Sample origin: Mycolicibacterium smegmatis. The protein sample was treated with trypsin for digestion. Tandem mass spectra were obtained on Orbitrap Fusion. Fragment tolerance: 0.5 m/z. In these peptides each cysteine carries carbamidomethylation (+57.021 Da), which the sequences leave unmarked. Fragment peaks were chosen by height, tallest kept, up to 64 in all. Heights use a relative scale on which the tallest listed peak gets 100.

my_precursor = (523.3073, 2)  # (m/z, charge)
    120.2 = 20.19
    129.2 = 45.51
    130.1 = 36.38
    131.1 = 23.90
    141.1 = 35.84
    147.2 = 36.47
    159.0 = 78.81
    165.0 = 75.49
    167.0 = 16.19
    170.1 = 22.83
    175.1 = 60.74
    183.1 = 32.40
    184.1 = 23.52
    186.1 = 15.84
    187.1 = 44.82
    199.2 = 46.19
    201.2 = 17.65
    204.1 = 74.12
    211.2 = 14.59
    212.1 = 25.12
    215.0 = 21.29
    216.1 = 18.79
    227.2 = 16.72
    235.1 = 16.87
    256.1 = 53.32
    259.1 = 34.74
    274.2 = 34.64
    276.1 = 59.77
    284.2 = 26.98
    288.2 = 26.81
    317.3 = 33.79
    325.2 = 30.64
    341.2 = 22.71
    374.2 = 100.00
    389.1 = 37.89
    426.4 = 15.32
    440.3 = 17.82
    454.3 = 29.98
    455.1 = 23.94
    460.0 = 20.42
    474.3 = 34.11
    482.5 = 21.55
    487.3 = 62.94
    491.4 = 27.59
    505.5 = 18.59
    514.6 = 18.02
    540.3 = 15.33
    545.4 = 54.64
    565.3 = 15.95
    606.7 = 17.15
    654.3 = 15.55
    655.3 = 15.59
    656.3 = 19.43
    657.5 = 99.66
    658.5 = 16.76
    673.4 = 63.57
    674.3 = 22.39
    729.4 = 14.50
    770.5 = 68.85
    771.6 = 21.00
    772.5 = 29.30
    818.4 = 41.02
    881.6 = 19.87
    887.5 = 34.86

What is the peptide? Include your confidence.
* M[Oxidation]QLGLIGLGK (0.99)

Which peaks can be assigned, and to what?
374.2: y4 | 657.5: y7 | 204.1: y2 | 770.5: y8 | 487.3: y5 | 276.1: b2 | 129.2: y1-H2O | 389.1: b3 | 147.2: y1 | 259.1: b2-NH3 | 317.3: y3 | 771.6: y8 iso1 | 881.6: b9-H2O or y9-NH3 | 658.5: y7 iso1 | 186.1: y2-H2O | 655.3: b6-NH3 | 654.3: b6-H2O | 729.4: b7